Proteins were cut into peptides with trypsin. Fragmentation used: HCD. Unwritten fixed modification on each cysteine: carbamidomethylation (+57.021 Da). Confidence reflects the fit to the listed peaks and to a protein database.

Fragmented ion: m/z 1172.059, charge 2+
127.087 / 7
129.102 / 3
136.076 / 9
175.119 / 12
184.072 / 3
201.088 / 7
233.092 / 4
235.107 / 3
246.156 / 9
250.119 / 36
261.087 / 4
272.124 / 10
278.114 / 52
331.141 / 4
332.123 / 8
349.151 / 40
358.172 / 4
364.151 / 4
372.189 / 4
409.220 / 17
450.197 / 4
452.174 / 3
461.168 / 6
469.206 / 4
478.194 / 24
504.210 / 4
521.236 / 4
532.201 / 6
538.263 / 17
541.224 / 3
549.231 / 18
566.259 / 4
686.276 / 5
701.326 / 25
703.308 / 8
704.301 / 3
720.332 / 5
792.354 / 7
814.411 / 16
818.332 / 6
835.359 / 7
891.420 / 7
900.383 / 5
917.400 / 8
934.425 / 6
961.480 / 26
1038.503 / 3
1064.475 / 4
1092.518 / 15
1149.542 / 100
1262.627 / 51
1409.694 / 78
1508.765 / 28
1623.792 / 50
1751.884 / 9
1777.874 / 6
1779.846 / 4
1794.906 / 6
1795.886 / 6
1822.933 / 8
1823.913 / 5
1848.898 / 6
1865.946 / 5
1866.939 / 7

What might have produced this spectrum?
NYAEAK[Carbamyl]DVFLGMFLYEYAR
Posterior probability: 0.99
Alternatives: none close

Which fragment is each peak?
y9 1149.542 | y11 1409.694 | b2 278.114 | y10 1262.627 | y13 1623.792 | b3 349.151 | a2 250.119 | y12 1508.765 | y7 961.480 | y5 701.326 | b4 478.194 | b5 549.231 | y4 538.263 | y3 409.220 | y6 814.411 | y8 1092.518 | y1 175.119 | int AEA 272.124 | Imm-Y 136.076 | y2 246.156 | b6-NH3 703.308 | b8-NH3 917.400 | b3-NH3 332.123 | b7 835.359 | int AE 201.088 | b7-NH3 818.332 | y14-NH3 1777.874 | y14 1794.906 | b4-NH3 461.168 | y15-NH3 1848.898 | b5-NH3 532.201 | b8 934.425 | b6 720.332 | b2-NH3 261.087 | int YAE 364.151 | b9-NH3 1064.475 | a4 450.197 | b3-H2O 331.141 | int AK[Carbamyl]D 358.172 | y4-NH3 521.236 | int EAK[Carbamyl] 372.189 | int YA 235.107